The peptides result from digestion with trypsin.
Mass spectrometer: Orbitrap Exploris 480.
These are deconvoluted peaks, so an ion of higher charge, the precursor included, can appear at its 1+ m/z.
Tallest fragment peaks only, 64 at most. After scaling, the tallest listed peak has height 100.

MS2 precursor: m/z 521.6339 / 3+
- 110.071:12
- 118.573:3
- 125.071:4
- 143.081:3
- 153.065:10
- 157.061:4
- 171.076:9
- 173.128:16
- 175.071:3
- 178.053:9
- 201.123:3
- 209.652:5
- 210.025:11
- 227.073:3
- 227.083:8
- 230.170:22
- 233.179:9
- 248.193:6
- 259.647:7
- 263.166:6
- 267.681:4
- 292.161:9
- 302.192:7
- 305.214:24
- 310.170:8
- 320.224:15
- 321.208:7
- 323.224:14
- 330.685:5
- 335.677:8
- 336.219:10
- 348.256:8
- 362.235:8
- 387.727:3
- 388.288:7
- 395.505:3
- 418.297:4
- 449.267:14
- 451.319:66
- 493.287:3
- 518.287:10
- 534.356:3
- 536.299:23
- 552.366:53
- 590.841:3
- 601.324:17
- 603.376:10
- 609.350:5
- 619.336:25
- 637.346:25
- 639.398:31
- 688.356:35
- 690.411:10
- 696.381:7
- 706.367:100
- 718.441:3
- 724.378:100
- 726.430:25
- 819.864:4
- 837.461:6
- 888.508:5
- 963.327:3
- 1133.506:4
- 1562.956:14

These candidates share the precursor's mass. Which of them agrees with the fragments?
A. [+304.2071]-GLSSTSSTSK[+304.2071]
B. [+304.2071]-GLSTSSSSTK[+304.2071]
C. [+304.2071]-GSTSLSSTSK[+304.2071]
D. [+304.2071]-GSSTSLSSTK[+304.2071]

Option D, [+304.2071]-GSSTSLSSTK[+304.2071].

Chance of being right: 0.99
Labelled peaks:
ion	m/z
internal SS-H2O	157.061
internal SL-CO	173.128
internal SS	175.071
internal SL	201.123
y(2)-H2O 2+	267.681
intact tag	305.214
b(1)	362.235
b(2)	449.267
y(1)	451.319
b(3)-H2O	518.287
y(2)-H2O	534.356
b(3)	536.299
y(2)	552.366
a(4)	609.350
b(4)-H2O	619.336
b(4)	637.346
y(3)	639.398
a(5)	696.381
b(5)-H2O	706.367
b(5)	724.378
y(4)	726.430
b(6)	837.461